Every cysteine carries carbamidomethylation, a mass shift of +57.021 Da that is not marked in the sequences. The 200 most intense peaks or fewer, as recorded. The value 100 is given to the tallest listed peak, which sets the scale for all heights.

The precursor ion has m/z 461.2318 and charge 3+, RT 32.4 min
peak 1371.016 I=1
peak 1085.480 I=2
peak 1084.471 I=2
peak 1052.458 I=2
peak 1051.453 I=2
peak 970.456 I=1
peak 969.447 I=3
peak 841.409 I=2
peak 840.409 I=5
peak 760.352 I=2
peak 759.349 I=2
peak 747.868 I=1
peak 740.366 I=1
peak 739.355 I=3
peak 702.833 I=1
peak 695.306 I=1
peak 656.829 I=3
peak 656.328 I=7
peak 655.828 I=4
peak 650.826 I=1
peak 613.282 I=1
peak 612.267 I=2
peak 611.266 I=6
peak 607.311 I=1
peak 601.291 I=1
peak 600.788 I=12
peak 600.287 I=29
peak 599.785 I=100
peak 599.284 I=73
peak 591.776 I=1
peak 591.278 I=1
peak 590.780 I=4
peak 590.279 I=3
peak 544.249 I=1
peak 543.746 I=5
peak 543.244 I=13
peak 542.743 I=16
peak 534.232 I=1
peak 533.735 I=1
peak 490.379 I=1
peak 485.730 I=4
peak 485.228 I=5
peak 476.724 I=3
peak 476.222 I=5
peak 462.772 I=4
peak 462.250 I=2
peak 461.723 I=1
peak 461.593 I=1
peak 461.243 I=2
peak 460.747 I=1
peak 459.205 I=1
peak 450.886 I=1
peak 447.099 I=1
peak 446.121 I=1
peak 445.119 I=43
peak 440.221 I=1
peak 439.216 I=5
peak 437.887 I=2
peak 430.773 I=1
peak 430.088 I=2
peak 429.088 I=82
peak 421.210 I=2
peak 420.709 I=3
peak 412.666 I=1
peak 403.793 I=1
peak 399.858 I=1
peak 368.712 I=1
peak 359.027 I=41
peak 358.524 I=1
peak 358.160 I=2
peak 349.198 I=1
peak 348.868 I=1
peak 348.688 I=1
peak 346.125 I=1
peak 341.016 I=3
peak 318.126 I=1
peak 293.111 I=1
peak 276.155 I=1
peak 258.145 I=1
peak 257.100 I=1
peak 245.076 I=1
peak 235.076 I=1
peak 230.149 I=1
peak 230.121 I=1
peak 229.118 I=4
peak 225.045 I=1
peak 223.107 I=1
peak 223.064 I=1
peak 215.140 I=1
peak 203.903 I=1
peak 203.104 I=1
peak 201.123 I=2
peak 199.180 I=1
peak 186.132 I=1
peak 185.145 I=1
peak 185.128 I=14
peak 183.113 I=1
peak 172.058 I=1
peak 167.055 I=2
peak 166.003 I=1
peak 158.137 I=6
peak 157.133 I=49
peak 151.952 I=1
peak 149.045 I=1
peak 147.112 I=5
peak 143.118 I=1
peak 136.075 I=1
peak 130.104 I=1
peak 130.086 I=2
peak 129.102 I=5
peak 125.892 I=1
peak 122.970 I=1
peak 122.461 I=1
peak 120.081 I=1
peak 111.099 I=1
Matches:
- AILDETKGDYEK, 99%
Chemical formula: C60H96N14O23; Intensity explained: 65%; Bonds covered: 10 of 11; Organism: Homo sapiens; Measured neutral mass: 1380.674 Da
Assigned peaks: 129.10 = y1-18; 130.09 = y1-17; 130.10 = y1-18 isotope; 136.08 = immonium Y; 147.11 = y1; 157.13 = a2; 158.14 = a2 isotope; 185.13 = b2; 186.13 = b2 isotope; 201.12 = internal-LD-28; 229.12 = internal-LD; 230.12 = internal-LD isotope; 230.15 = internal-TK; 245.08 = internal-DE; 258.15 = y2-18; 276.16 = y2; 293.11 = internal-YE; 346.13 = internal-DET; 358.16 = internal-LDE; 399.86 = y10^3+; 420.71 = y7^2+; 421.21 = y3-18; 439.22 = y3; 440.22 = y3 isotope; 459.21 = internal-LDET; 476.22 = y8-18^2+; 476.72 = y8-18^2+ isotope; 485.23 = y8^2+; 485.73 = y8^2+ isotope; 533.74 = y9-18^2+; 534.23 = y9-18^2+ isotope; 542.74 = y9^2+; 543.24 = y9^2+ isotope; 543.75 = y9^2+ 2nd isotope; 544.25 = y9^2+ 3rd isotope; 590.28 = y10-18^2+; 590.78 = y10-18^2+ isotope; 591.28 = y10-18^2+ 2nd isotope; 591.78 = y10-18^2+ 3rd isotope; 599.28 = y10^2+; 599.79 = y10^2+ isotope; 600.29 = y10^2+ 2nd isotope; 600.79 = y10^2+ 3rd isotope; 611.27 = y5; 612.27 = y5 isotope; 655.83 = y11^2+; 739.36 = y6; 840.41 = y7; 841.41 = y7 isotope; 969.45 = y8; 970.46 = y8 isotope; 1084.47 = y9; 1085.48 = y9 isotope

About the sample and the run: Species: Homo sapiens. These are HCD spectra.